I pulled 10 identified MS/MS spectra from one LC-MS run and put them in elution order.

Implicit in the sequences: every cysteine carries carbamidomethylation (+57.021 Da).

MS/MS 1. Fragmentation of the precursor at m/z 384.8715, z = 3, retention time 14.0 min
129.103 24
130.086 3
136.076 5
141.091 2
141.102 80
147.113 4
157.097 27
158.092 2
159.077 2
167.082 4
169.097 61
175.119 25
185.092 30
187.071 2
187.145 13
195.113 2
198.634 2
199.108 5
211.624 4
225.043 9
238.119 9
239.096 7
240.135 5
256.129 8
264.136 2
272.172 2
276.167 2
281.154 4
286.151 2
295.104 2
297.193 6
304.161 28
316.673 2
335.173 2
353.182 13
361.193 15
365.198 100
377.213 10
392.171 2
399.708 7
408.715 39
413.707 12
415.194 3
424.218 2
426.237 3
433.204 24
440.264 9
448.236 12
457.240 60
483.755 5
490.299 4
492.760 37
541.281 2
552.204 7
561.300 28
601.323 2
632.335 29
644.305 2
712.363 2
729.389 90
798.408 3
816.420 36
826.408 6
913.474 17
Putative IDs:
1. APAPSPAKEER: 0.99
Theoretical neutral mass: 1151.5935 Da
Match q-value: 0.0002
Peak assignments: a2 at 141.102 | internal PS-CO at 157.097 | y1-NH3 at 158.092 | internal PS-H2O at 167.082 | b2 at 169.097 | y1 at 175.119 | internal PS at 185.092 | internal APS-H2O at 238.119 | b3 at 240.135 | internal APS at 256.129 | y4²⁺ at 281.154 | y2-H2O at 286.151 | internal PAK at 297.193 | y2 at 304.161 | y5²⁺ at 316.673 | internal PAPS at 353.182 | y10³⁺ at 361.193 | y6²⁺ at 365.198 | y7-H2O²⁺ at 399.708 | y7²⁺ at 408.715 | y3-H2O at 415.194 | b5 at 424.218 | internal PAKE at 426.237 | y3 at 433.204 | y8-H2O²⁺ at 448.236 | y8²⁺ at 457.240 | y9-H2O²⁺ at 483.755 | y9²⁺ at 492.760 | y10²⁺ at 541.281 | y4 at 561.300 | y5 at 632.335 | y6-NH3 at 712.363 | y6 at 729.389 | y7-H2O at 798.408 | y7 at 816.420 | y8 at 913.474

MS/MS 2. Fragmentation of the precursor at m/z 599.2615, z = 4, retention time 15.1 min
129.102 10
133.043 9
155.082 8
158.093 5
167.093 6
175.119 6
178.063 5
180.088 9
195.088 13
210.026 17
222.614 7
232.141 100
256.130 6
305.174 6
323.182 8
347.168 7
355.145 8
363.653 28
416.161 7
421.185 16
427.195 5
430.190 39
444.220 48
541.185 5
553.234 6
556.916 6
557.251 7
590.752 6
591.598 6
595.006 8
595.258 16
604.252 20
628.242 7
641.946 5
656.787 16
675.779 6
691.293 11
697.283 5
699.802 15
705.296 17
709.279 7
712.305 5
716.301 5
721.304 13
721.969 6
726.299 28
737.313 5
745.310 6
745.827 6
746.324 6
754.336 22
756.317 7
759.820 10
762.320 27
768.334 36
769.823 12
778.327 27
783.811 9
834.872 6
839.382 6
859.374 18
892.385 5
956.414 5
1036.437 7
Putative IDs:
1. KGHCQDINECRHPGTCPDGR: 0.99
Theoretical neutral mass: 2393.0172 Da
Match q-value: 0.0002
Peak assignments: immonium C(cam) at 133.043 | internal PG at 155.082 | y1-NH3 at 158.093 | internal GH-CO at 167.093 | y1 at 175.119 | internal GH at 195.088 | y4²⁺ at 222.614 | y2 at 232.141 | internal PGT at 256.130 | b3-H2O at 305.174 | b3 at 323.182 | y3 at 347.168 | b6²⁺ at 363.653 | internal PGTC at 416.161 | y8-H2O²⁺ at 421.185 | y4-NH3 at 427.195 | y8²⁺ at 430.190 | y4 at 444.220 | internal HCQD at 541.185 | y14³⁺ at 556.916 | y14³⁺ isotope at 557.251 | prec-NH3⁴⁺ at 595.006 | y15³⁺ at 595.258 | y5 at 604.252 | internal PGTCPD at 628.242 | y11²⁺ at 656.787 | y17³⁺ at 691.293 | b11²⁺ at 699.802 | y6 at 705.296 | b6-NH3 at 709.279 | y12-H2O²⁺ at 712.305 | y12²⁺ at 721.304 | b6 at 726.299 | b12-NH3²⁺ at 759.820 | y7 at 762.320 | b12²⁺ at 768.334 | y13-NH3²⁺ at 769.823 | y13²⁺ at 778.327 | y14²⁺ at 834.872 | b7 at 839.382 | y8 at 859.374 | y15²⁺ at 892.385 | y16²⁺ at 956.414 | y17²⁺ at 1036.437

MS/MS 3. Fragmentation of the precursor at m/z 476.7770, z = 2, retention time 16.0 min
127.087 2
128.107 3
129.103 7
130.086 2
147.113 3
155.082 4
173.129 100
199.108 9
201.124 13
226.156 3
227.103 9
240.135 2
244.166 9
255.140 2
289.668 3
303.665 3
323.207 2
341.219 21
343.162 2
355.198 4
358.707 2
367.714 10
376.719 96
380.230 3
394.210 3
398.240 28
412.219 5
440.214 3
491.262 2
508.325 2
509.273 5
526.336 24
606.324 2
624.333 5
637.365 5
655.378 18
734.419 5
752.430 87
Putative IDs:
1. SLPEKGPPK: 0.99
Theoretical neutral mass: 951.5389 Da
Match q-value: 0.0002
Peak assignments: internal GP-CO at 127.087 | y1-H2O at 129.103 | y1-NH3 at 130.086 | y1 at 147.113 | internal GP at 155.082 | a2 at 173.129 | internal PE-CO at 199.108 | b2 at 201.124 | y2-H2O at 226.156 | internal PE at 227.103 | y2 at 244.166 | y3-H2O at 323.207 | y3 at 341.219 | b7²⁺ at 355.198 | y7-H2O²⁺ at 367.714 | y7²⁺ at 376.719 | y4-H2O at 380.230 | y4 at 398.240 | internal PEKG at 412.219 | internal PEKGP at 509.273 | y5 at 526.336 | internal PEKGPP at 606.324 | y6-H2O at 637.365 | y6 at 655.378 | y7-H2O at 734.419 | y7 at 752.430

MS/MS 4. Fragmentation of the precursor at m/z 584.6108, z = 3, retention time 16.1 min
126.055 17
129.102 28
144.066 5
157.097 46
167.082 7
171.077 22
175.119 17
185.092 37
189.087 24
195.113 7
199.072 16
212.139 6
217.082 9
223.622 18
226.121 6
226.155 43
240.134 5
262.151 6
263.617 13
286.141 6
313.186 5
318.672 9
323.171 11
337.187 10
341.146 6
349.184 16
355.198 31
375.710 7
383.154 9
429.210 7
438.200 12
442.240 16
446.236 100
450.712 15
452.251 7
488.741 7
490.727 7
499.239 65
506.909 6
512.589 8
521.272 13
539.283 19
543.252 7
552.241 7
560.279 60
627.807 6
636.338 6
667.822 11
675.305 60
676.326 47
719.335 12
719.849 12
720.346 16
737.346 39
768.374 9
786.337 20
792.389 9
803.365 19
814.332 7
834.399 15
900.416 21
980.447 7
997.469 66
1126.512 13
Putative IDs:
1. ESPSPKEPPQDNPSSR: 0.99
Theoretical neutral mass: 1750.8122 Da
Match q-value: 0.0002
Peak assignments: internal SP-CO at 157.097 | internal SP-H2O at 167.082 | y1 at 175.119 | internal SP at 185.092 | a2 at 189.087 | internal PP at 195.113 | b2-H2O at 199.072 | b2 at 217.082 | y4²⁺ at 223.622 | internal PK at 226.155 | y2 at 262.151 | a3 at 286.141 | internal SPK at 313.186 | internal PPQ at 323.171 | internal PKE-H2O at 337.187 | internal PQD at 341.146 | y3 at 349.184 | internal PKE at 355.198 | b4-H2O at 383.154 | y4-NH3 at 429.210 | internal PPQD at 438.200 | y4 at 446.236 | y8²⁺ at 450.712 | internal PKEP at 452.251 | y9-NH3²⁺ at 490.727 | y9²⁺ at 499.239 | y14³⁺ at 512.589 | internal PSPKE at 539.283 | y5-NH3 at 543.252 | internal PPQDN at 552.241 | y5 at 560.279 | y11²⁺ at 627.807 | internal PSPKEP at 636.338 | y12-NH3²⁺ at 667.822 | y6 at 675.305 | y13²⁺ at 719.849 | y13²⁺ isotope at 720.346 | b7-H2O at 737.346 | y14²⁺ at 768.374 | y7-NH3 at 786.337 | y7 at 803.365 | b8-H2O at 834.399 | y8 at 900.416 | y9-NH3 at 980.447 | y9 at 997.469 | y10 at 1126.512

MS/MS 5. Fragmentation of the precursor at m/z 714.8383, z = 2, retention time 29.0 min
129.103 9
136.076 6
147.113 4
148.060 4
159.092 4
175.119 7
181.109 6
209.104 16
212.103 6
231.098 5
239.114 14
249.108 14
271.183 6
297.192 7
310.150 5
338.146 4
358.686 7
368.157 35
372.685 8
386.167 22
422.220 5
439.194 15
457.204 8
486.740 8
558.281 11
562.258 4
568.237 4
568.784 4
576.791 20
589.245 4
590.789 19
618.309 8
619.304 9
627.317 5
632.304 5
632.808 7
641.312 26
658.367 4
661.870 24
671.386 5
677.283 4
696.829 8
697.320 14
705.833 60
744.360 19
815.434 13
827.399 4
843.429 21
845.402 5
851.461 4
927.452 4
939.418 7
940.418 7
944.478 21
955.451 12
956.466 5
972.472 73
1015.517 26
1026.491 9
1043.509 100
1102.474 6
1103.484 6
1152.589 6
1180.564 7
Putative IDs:
1. RLCQWVEAHTE: 0.99
Theoretical neutral mass: 1427.6616 Da
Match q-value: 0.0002
Peak assignments: y1 at 148.060 | immonium W at 159.092 | internal AH-CO at 181.109 | internal AH at 209.104 | y2-H2O at 231.098 | internal HT at 239.114 | y2 at 249.108 | internal AHT at 310.150 | internal EAH at 338.146 | y3-H2O at 368.157 | b5²⁺ at 372.685 | y3 at 386.167 | b6²⁺ at 422.220 | y4-H2O at 439.194 | y4 at 457.204 | b7²⁺ at 486.740 | b4 at 558.281 | y5-H2O at 568.237 | b9²⁺ at 590.789 | b10-H2O²⁺ at 632.304 | b10-H2O²⁺ isotope at 632.808 | b10²⁺ at 641.312 | prec-H2O²⁺ at 705.833 | b5 at 744.360 | a6 at 815.434 | b6 at 843.429 | a7 at 944.478 | b7-NH3 at 955.451 | b7 at 972.472 | a8 at 1015.517 | b8-NH3 at 1026.491 | b8 at 1043.509 | b9 at 1180.564

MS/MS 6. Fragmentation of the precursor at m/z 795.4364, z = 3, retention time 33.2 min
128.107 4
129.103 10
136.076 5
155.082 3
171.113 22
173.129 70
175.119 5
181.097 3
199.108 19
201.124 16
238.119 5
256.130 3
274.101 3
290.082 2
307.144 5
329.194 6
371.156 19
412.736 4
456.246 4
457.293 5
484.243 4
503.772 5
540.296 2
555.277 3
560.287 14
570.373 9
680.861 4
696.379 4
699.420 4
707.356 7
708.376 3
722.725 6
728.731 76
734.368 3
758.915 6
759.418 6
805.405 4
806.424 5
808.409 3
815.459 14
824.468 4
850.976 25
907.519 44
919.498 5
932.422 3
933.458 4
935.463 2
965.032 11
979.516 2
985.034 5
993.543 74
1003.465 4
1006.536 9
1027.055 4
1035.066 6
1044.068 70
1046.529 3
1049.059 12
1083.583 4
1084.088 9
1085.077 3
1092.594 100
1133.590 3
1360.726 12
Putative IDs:
1. TVPTGDLALRPGTVSGYEIKGPR: 0.99
Theoretical neutral mass: 2383.2860 Da
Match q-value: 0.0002
Peak assignments: immonium Y at 136.076 | internal PG at 155.082 | internal PT-CO at 171.113 | a2 at 173.129 | y1 at 175.119 | internal PT-H2O at 181.097 | internal PT at 199.108 | b2 at 201.124 | internal PTG-H2O at 238.119 | internal PTG at 256.130 | y3 at 329.194 | internal PTGD at 371.156 | b5 at 456.246 | y4 at 457.293 | internal PTGDL at 484.243 | y9²⁺ at 503.772 | internal PTGDLA at 555.277 | y5 at 570.373 | y13²⁺ at 680.861 | y20³⁺ at 696.379 | y6 at 699.420 | y21³⁺ at 728.731 | y14²⁺ at 758.915 | y14²⁺ isotope at 759.418 | y15²⁺ at 815.459 | y16²⁺ at 850.976 | y17²⁺ at 907.519 | y8 at 919.498 | y18²⁺ at 965.032 | y19-NH3²⁺ at 985.034 | y19²⁺ at 993.543 | y9 at 1006.536 | y20-H2O²⁺ at 1035.066 | y20²⁺ at 1044.068 | y21-H2O²⁺ at 1083.583 | y21-NH3²⁺ at 1084.088 | y21²⁺ at 1092.594 | y13 at 1360.726

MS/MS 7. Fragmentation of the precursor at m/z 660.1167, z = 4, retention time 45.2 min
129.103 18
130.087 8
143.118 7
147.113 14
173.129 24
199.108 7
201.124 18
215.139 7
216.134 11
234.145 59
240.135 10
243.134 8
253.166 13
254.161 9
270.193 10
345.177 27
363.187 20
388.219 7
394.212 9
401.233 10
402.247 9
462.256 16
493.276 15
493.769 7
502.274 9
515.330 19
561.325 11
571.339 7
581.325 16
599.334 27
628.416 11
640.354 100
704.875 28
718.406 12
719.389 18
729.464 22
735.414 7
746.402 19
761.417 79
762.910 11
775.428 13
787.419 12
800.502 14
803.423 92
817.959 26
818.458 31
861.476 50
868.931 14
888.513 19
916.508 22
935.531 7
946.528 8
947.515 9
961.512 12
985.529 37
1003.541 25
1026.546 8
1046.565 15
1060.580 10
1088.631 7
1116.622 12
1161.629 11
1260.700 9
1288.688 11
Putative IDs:
1. LRMPTFGLSLLEPRPAAPEVVESK: 0.99
Theoretical neutral mass: 2636.4360 Da
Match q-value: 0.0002
Peak assignments: y1-H2O at 129.103 | y1-NH3 at 130.087 | y1 at 147.113 | internal LS-CO at 173.129 | internal PT at 199.108 | internal LS at 201.124 | internal LE-CO at 215.139 | y2-H2O at 216.134 | y2 at 234.145 | internal PAA at 240.135 | internal LE at 243.134 | b2-NH3 at 253.166 | internal PR at 254.161 | b2 at 270.193 | y3-H2O at 345.177 | y3 at 363.187 | y7²⁺ at 394.212 | b3 at 401.233 | y4 at 462.256 | b9²⁺ at 502.274 | y5 at 561.325 | a5 at 571.339 | b5-H2O at 581.325 | b5 at 599.334 | y12²⁺ at 640.354 | y13²⁺ at 704.875 | a6 at 718.406 | b6 at 746.402 | y14²⁺ at 761.417 | a7 at 775.428 | y7 at 787.419 | b7 at 803.423 | y15²⁺ at 817.959 | y15²⁺ isotope at 818.458 | y16²⁺ at 861.476 | a8 at 888.513 | b8 at 916.508 | y18²⁺ at 946.528 | b9-H2O at 985.529 | b9 at 1003.541 | y10 at 1026.546 | a10 at 1088.631 | b10 at 1116.622

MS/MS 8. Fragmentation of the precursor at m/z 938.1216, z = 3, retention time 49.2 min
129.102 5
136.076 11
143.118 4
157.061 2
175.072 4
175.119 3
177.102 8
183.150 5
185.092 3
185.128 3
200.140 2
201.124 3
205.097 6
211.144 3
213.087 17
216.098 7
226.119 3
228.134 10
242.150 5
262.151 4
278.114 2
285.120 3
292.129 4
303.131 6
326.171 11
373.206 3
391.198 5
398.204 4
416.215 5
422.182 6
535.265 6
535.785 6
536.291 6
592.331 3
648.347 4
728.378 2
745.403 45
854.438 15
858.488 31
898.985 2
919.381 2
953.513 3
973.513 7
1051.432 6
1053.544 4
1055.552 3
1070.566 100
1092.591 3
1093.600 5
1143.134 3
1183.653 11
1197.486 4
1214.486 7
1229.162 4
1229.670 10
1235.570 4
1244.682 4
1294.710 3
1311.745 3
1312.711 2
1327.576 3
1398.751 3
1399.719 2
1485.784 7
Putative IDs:
1. GFSSTDGDAVNYISSQLPDLPILCSR: 0.99
Theoretical neutral mass: 2811.3385 Da
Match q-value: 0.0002
Peak assignments: immonium Y at 136.076 | internal SS-H2O at 157.061 | internal SS at 175.072 | y1 at 175.119 | a2 at 177.102 | internal LP-CO at 183.150 | internal PD-CO at 185.092 | internal IS at 201.124 | b2 at 205.097 | internal LP at 211.144 | internal PD at 213.087 | internal SQ at 216.098 | internal QL at 242.150 | y2 at 262.151 | internal NY at 278.114 | internal SSQ-H2O at 285.120 | b3 at 292.129 | internal SSQ at 303.131 | internal LPD at 326.171 | y6²⁺ at 373.206 | internal NYI at 391.198 | internal ISSQ at 416.215 | y3 at 422.182 | y4 at 535.265 | y9²⁺ at 535.785 | y9²⁺ isotope at 536.291 | y10²⁺ at 592.331 | y5 at 648.347 | y6-NH3 at 728.378 | y6 at 745.403 | y7 at 858.488 | b10-H2O at 919.381 | y8 at 973.513 | b11 at 1051.432 | y9-NH3 at 1053.544 | y9 at 1070.566 | y10 at 1183.653 | b12 at 1214.486 | b13 at 1327.576 | y12 at 1398.751 | y13 at 1485.784

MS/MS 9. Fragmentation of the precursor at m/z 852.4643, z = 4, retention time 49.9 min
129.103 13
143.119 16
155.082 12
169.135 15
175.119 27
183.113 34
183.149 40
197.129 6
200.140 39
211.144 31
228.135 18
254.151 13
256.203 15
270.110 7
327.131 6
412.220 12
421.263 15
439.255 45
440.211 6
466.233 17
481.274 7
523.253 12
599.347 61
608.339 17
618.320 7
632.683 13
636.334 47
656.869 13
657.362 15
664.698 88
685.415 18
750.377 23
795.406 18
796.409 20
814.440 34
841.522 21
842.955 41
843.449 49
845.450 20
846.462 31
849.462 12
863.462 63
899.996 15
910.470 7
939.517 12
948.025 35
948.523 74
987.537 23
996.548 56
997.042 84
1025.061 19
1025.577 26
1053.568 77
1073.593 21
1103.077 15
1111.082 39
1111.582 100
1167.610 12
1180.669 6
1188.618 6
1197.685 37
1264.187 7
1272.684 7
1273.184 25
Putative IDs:
1. QVPVGPDGLPLLDGGPPLGPFADGALDRHFLLR: 0.99
Theoretical neutral mass: 3405.8197 Da
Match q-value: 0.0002
Peak assignments: internal GP at 155.082 | internal VP-CO at 169.135 | y1 at 175.119 | internal LP-CO at 183.149 | internal VP at 197.129 | a2 at 200.140 | internal LP at 211.144 | b2 at 228.135 | internal PVG at 254.151 | internal GPD at 270.110 | internal GPDG at 327.131 | y6²⁺ at 421.263 | internal PLLD at 439.255 | internal PVGPD at 466.233 | b5 at 481.274 | internal PVGPDG at 523.253 | y10²⁺ at 599.347 | y11²⁺ at 656.869 | y18³⁺ at 664.698 | y5 at 685.415 | b8 at 750.377 | y14²⁺ at 814.440 | y6 at 841.522 | y15²⁺ at 842.955 | y15²⁺ isotope at 843.449 | b9-H2O at 845.450 | b9 at 863.462 | y7-NH3 at 939.517 | y17²⁺ at 948.025 | y17²⁺ isotope at 948.523 | y18-H2O²⁺ at 987.537 | y18²⁺ at 996.548 | y18²⁺ isotope at 997.042 | y19²⁺ at 1025.061 | y20²⁺ at 1053.568 | b11 at 1073.593 | y21²⁺ at 1111.082 | y21²⁺ isotope at 1111.582 | y22²⁺ at 1167.610 | y10-NH3 at 1180.669 | y10 at 1197.685 | y24-NH3²⁺ at 1264.187 | y24²⁺ at 1272.684

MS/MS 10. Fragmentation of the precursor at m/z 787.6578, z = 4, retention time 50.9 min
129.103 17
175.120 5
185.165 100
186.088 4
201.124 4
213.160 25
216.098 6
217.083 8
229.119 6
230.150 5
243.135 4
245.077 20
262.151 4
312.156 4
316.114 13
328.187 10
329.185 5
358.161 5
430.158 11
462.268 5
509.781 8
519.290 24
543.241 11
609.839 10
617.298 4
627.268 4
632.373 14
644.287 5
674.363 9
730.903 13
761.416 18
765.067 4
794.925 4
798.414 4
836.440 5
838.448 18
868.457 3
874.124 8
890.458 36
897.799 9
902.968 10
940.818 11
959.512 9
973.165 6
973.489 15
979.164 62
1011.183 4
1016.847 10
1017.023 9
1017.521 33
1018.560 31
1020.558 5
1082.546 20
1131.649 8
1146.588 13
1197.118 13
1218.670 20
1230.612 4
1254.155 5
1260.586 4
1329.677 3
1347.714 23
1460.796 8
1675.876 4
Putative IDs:
1. VIDEANLTKMDLESQIESLKEELGSLSR: 0.99
Theoretical neutral mass: 3146.6017 Da
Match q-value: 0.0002
Peak assignments: y1 at 175.120 | a2 at 185.165 | internal AN at 186.088 | internal SL at 201.124 | b2 at 213.160 | internal SQ at 216.098 | internal ES at 217.083 | internal ID at 229.119 | internal TK at 230.150 | internal LE at 243.135 | internal DE at 245.077 | y2 at 262.151 | internal DEA at 316.114 | b3 at 328.187 | internal NLT at 329.185 | internal IDE at 358.161 | internal DEAN at 430.158 | y4 at 462.268 | y9²⁺ at 509.781 | y5 at 519.290 | y11²⁺ at 609.839 | y6 at 632.373 | y12²⁺ at 674.363 | y13²⁺ at 730.903 | y7 at 761.416 | y14²⁺ at 794.925 | y21³⁺ at 798.414 | y15²⁺ at 838.448 | y23³⁺ at 874.124 | y8 at 890.458 | y24³⁺ at 897.799 | y16²⁺ at 902.968 | y25³⁺ at 940.818 | y17²⁺ at 959.512 | y26³⁺ at 979.164 | y27³⁺ at 1016.847 | y18²⁺ at 1017.023 | y9 at 1018.560 | y19²⁺ at 1082.546 | y20²⁺ at 1146.588 | y21²⁺ at 1197.118 | y11 at 1218.670 | b11 at 1230.612 | y12 at 1347.714 | y13 at 1460.796 | y15 at 1675.876

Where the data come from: Taxonomy: Homo sapiens. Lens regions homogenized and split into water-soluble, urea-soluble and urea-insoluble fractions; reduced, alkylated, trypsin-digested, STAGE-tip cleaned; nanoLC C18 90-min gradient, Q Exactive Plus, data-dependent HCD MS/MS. Digestion was done with trypsin. Tandem mass spectra were obtained by HCD.